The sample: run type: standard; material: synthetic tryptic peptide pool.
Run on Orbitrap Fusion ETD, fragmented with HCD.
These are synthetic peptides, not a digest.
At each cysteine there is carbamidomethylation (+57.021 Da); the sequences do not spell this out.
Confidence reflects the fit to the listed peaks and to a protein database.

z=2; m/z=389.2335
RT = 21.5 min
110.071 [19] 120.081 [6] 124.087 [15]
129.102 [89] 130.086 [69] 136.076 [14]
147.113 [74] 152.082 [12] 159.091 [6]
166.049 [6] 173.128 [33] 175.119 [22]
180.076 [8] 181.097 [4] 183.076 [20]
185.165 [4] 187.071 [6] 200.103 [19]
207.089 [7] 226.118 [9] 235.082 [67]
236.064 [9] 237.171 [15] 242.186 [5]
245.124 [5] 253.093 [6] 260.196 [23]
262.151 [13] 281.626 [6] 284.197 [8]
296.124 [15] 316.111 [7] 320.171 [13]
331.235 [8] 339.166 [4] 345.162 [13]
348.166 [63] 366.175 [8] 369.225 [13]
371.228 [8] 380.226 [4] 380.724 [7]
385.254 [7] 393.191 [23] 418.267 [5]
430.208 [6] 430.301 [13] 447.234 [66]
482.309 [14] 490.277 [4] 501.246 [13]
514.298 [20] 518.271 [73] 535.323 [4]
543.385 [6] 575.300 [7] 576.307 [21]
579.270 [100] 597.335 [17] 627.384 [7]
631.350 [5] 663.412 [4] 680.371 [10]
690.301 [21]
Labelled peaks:
mz,ion
110.071,imm H
129.102,y1-H2O
130.086,y1-NH3
147.113,y1
207.089,a2
235.082,b2
242.186,y2-H2O
260.196,y2
284.197,internal-LVA
320.171,a3
331.235,y3
348.166,b3
380.226,parent-H2O^2
380.724,parent-NH3^2
430.301,y4
447.234,b4
490.277,a5
518.271,b5
543.385,y5
631.350,b6
663.412,y6-NH3
Best hit: D[Dehydrated]HLVAIK
Confidence: fairly confident, 90%
Mods: dehydration on D1 | Formula: C36H60N10O9 | Precursor error: -2.6 ppm | Matched intensity: 52% | Observed mass: 776.452 Da | Residues the ladder does not order: D1-H2